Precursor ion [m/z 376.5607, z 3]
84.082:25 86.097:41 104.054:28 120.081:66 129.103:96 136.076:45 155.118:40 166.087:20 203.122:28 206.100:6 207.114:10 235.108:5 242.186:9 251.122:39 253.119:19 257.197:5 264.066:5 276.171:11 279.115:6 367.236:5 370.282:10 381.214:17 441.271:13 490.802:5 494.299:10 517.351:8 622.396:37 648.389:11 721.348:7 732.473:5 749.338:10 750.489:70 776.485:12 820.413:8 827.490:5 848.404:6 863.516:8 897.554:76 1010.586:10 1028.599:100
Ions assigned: {"84.082": "imm(K-NH3)", "86.097": "imm(L/I)", "104.054": "imm(M)", "120.081": "imm(F)", "166.087": "y1", "203.122": "a2", "235.108": "y2-H2O", "242.186": "int KI", "251.122": "int MF-CO", "253.119": "y2", "257.197": "int KK", "276.171": "int FK", "279.115": "int MF", "367.236": "y6-NH3++", "370.282": "int KKI", "381.214": "y3", "494.299": "y4", "517.351": "int FKKI", "622.396": "y5", "732.473": "y6-H2O", "750.489": "y6", "897.554": "y7", "1010.586": "y8-H2O", "1028.599": "y8"}
Interpretation: VMFKKIKSF
Estimated confidence: secure
Modifications: none; Monoisotopic mass: 1126.6573 Da; Cleavages seen: 8 of 8; From protein: Thioredoxin-interacting protein (TXNIP, Q9H3M7); Residues: 2-10; Organism: Homo sapiens

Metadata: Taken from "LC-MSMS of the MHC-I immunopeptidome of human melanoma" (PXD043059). The analysed material came from Homo sapiens. Sample conditions: extract: MHC class I immunoprecipitated peptides. Take into account that no protease digestion was applied to these peptides. The instrument used was orbitrap.